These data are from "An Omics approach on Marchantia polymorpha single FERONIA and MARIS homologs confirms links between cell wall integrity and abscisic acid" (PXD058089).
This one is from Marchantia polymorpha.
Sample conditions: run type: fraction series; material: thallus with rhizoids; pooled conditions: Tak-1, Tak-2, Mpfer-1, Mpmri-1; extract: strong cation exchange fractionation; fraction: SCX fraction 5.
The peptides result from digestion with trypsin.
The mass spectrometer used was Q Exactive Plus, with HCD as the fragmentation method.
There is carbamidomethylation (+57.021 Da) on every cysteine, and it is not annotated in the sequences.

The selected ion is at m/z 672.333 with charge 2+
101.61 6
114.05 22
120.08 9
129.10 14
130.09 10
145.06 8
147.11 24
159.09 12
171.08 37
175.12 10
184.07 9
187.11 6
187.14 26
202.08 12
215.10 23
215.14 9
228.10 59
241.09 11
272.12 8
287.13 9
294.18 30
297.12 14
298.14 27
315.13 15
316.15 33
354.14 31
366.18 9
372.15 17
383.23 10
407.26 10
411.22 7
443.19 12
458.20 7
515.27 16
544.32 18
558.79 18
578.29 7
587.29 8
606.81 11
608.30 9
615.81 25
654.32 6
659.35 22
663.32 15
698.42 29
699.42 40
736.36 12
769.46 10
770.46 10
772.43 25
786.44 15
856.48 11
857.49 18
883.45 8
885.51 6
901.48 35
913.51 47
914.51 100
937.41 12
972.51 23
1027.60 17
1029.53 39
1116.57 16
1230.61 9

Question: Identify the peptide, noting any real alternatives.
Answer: (ac)-AGGSGAEIDHIFK
Est. probability: 99%

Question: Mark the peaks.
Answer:
m/z 114.05: b1
m/z 120.08: imm(F)
m/z 129.10: y1-H2O
m/z 130.09: y1-NH3
m/z 145.06: internal-GS
m/z 147.11: y1
m/z 171.08: b2
m/z 184.07: internal-GGS-H2O
m/z 202.08: internal-GGS
m/z 228.10: b3
m/z 287.13: a4
m/z 294.18: y2
m/z 297.12: b4-H2O
m/z 315.13: b4
m/z 354.14: b5-H2O
m/z 366.18: internal-IDH
m/z 372.15: b5
m/z 407.26: y3
m/z 443.19: b6
m/z 515.27: y9 2+
m/z 544.32: y4
m/z 558.79: y10 2+
m/z 578.29: y11-H2O 2+
m/z 587.29: y11 2+
m/z 606.81: y12-H2O 2+
m/z 615.81: y12 2+
m/z 659.35: y5
m/z 663.32: precursor-H2O 2+
m/z 772.43: y6
m/z 901.48: y7
m/z 937.41: b10
m/z 972.51: y8
m/z 1029.53: y9
m/z 1116.57: y10
m/z 1230.61: y12
Probable co-eluting peptide: GDVWVIGAQNVGK (2+), giving b3 272.12, b4 458.20, y8 786.44, y9 885.51